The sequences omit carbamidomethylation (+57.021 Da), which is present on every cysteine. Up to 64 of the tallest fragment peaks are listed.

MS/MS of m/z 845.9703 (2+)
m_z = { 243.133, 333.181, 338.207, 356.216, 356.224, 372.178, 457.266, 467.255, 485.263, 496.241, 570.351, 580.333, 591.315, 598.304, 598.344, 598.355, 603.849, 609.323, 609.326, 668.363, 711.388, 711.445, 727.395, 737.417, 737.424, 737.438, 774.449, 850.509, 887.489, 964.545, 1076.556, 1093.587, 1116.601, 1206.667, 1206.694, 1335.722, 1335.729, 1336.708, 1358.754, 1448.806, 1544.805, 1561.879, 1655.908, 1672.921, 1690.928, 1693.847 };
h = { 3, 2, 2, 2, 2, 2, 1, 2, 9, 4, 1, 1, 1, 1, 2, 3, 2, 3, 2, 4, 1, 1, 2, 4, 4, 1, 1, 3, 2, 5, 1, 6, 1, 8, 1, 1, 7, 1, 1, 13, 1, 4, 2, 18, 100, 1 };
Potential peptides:
- ELLEIENIKIYGEK 99%
Modified residues: none; Elemental formula: C77H127N17O25; Precursor mass error: +4.2 ppm; Bond coverage: 12 of 13; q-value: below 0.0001; Observed mass: 1689.926 Da; Residues whose order the peaks leave open: G12-E13
Assigned peaks:
| m/z | ion |
|---|---|
| 243.133 | b2 |
| 333.181 | y3 |
| 338.207 | b3-H2O |
| 356.216 | b3 |
| 372.178 | internal-EIE |
| 457.266 | a4 |
| 467.255 | b4-H2O |
| 485.263 | b4 |
| 496.241 | y4 |
| 570.351 | a5 |
| 580.333 | b5-H2O |
| 591.315 | y5-H2O |
| 598.344 | b5 |
| 598.355 | b10²⁺ |
| 603.849 | y10²⁺ |
| 609.326 | y5 |
| 668.363 | y11²⁺ |
| 727.395 | b6 |
| 737.417 | y6 |
| 850.509 | y7 |
| 964.545 | y8 |
| 1076.556 | y9-NH3 |
| 1093.587 | y9 |
| 1206.667 | y10 |
| 1335.722 | y11 |
| 1358.754 | b11 |
| 1448.806 | y12 |
| 1544.805 | b13 |
| 1561.879 | y13 |
| 1690.928 | precursor |

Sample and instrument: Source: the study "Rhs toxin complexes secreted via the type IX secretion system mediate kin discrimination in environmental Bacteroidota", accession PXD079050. The sample was sourced from Chryseobacterium nematophagum. Sample conditions: material: culture supernatant (secreted proteins); time: overnight culture; extract: TCA precipitation. Protease: trypsin. Instrument = timsTOF HT.